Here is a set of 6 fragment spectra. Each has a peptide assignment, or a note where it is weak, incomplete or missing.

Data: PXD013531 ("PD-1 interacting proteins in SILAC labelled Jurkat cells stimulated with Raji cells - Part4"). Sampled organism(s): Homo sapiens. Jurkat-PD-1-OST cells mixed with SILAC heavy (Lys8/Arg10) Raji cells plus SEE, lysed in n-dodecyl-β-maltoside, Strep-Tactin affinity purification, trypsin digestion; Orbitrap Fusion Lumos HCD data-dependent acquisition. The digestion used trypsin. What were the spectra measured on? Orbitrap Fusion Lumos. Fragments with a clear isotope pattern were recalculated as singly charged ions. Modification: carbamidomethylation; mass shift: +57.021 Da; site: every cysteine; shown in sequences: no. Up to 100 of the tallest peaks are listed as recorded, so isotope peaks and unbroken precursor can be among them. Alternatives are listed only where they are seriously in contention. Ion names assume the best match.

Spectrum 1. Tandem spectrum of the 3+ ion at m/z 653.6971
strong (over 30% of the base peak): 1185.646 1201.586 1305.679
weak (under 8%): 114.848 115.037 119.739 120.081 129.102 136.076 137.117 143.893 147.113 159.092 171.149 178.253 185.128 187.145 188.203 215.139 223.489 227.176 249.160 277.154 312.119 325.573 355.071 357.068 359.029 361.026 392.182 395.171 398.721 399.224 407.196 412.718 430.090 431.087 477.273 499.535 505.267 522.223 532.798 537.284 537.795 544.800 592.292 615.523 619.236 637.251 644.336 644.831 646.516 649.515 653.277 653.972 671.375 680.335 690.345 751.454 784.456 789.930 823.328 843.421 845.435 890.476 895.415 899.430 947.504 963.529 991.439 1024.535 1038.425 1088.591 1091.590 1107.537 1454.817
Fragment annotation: y11 1185.65, b3 392.18, Imm-Y 136.08, a2 249.16, y10 1088.59, y14 1454.82, internal DILG 399.22, b4 505.27, b2 277.15, y13^2 671.38, y10^2 544.80, a4 477.27, y1-H2O 137.12, y15^2 784.46
Assignment: LYDILGVPPGASENELK[+8.0142]K[+8.0142] (confidence 0.90)
PTMs: a heavy SILAC label on K17 and a heavy SILAC label on K18 | Bonds covered: 6 of 17 | Organism: Homo sapiens | Measured neutral mass: 1958.069 Da

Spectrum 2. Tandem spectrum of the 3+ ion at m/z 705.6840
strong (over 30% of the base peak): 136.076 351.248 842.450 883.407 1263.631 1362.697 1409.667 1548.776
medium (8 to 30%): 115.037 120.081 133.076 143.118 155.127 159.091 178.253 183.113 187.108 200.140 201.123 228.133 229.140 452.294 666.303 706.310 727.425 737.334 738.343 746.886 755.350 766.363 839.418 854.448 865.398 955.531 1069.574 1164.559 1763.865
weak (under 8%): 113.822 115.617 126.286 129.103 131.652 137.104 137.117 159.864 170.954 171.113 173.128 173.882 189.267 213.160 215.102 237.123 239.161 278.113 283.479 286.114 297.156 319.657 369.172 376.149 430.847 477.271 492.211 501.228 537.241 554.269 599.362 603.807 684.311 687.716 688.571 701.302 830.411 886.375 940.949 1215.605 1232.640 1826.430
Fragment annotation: y7 842.45, b9 883.41, Imm-Y 136.08, y3 351.25, b8 755.35, y9 1069.57, y8 955.53, b7-H2O 666.30, Imm-F 120.08, b9-H2O 865.40, y4 452.29, y6 727.43, y1 155.13, b8-H2O 737.33, y5 599.36, b7 684.31, b6 537.24, y10 1232.64, y10-NH3 1215.61, b8-H2O^2 369.17, internal DQFT 492.21, y1-H2O 137.12
Assignment: EGAAHAFAQYNLDQFTPVK[+8.0142] (confidence 0.99)
PTMs: a heavy SILAC label on K19 | Bonds covered: 12 of 18 | Organism: Homo sapiens | Measured neutral mass: 2114.030 Da

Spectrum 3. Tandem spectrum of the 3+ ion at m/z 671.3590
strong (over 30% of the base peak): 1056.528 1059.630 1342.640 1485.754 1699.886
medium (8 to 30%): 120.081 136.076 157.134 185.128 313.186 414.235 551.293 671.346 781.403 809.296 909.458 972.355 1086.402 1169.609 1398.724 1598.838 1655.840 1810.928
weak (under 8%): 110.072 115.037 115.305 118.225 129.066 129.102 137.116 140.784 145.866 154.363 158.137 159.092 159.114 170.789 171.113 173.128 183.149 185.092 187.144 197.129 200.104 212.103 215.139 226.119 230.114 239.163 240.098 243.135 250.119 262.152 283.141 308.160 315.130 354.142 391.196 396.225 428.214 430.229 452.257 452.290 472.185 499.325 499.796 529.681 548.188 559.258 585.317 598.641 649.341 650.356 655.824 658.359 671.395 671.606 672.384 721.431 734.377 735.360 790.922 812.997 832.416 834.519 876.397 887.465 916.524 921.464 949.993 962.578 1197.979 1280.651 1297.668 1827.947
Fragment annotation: b15 1699.89, y12 1485.75, y8 1056.53, y7 909.46, b14 1598.84, b16-NH3 1810.93, y9 1169.61, b4 414.24, y11 1398.72, b2 185.13, y4 551.29, a2 157.13, y6 781.40, b3 313.19, Imm-F 120.08, internal TL 215.14, y10-NH3 1280.65, internal AQ 200.10, b16 1827.95, y5 650.36, y16^2 949.99, y10^2 649.34, internal TL-CO 187.14, internal QT 230.11, b14-H2O^2 790.92, y10 1297.67, y12-H2O^2 734.38, internal QTLS 430.23, b4-H2O 396.23, y9^2 585.32, internal QT-H2O 212.10, internal TL-H2O 197.13, Imm-H 110.07, a2+i 158.14
Assignment: LAQTLSTQLFQMVHTQR[+10.0083] (confidence 0.99)
PTMs: a heavy SILAC label on R17 | Bonds covered: 16 of 16 | Organism: Homo sapiens | Measured neutral mass: 2011.055 Da

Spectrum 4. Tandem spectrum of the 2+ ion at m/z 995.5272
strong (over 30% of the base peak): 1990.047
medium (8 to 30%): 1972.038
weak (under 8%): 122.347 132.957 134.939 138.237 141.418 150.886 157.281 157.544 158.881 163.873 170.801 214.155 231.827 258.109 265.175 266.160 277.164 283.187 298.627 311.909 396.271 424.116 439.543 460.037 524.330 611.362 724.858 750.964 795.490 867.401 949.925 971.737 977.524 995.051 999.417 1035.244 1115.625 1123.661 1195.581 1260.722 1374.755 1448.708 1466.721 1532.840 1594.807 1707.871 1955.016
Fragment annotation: parent 1990.05, y5 611.36, y2 283.19, y3 396.27, y10 1123.66, y12 1374.76, b2 258.11, y11 1260.72, b15 1594.81, b14 1466.72, b16 1707.87, b8 867.40, y14 1532.84, b14-H2O^2 724.86, y7 795.49, b11 1195.58, b14-H2O 1448.71, y4 524.33, y2-H2O 265.18, y2-NH3 266.16
Assignment: EQLSSANHSLQLASQIQK[+8.0142] (confidence 0.99)
PTMs: a heavy SILAC label on K18 | Bonds covered: 10 of 17 | Organism: Homo sapiens | Measured neutral mass: 1989.040 Da

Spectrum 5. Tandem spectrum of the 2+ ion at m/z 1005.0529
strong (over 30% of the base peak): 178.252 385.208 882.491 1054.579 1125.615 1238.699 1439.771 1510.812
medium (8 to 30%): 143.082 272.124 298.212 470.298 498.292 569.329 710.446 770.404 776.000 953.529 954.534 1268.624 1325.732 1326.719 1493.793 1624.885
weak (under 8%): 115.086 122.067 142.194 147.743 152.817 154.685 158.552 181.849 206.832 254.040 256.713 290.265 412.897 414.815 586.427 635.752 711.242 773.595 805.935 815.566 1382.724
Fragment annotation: y12 1510.81, b12 1439.77, b5 569.33, y12-NH3 1493.79
Assignment: RLIDAYAFRIYGHWVK picked at isotope +1 (confidence 0.30); or DVGNRTSLRVIAHSSIQR (confidence 0.10); or anything else (confidence 0.60)
The evidence is split between these peptides.
Measured neutral mass: 2008.091 Da (M+1 peak)

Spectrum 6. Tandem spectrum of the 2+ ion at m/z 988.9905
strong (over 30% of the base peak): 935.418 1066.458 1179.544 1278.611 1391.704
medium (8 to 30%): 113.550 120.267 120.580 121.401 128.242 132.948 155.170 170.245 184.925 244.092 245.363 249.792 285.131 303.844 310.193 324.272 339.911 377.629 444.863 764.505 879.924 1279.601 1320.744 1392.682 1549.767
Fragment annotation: y11 1179.54, y10 1066.46, y12 1278.61, y9 935.42, y13 1391.70, y15 1549.77, internal QD 244.09
Assignment: AIQDGTIVLMGTYDDGATK[+8.0142] (confidence 0.90)
PTMs: a heavy SILAC label on K19 | Bonds covered: 6 of 18 | Organism: Homo sapiens | Measured neutral mass: 1975.966 Da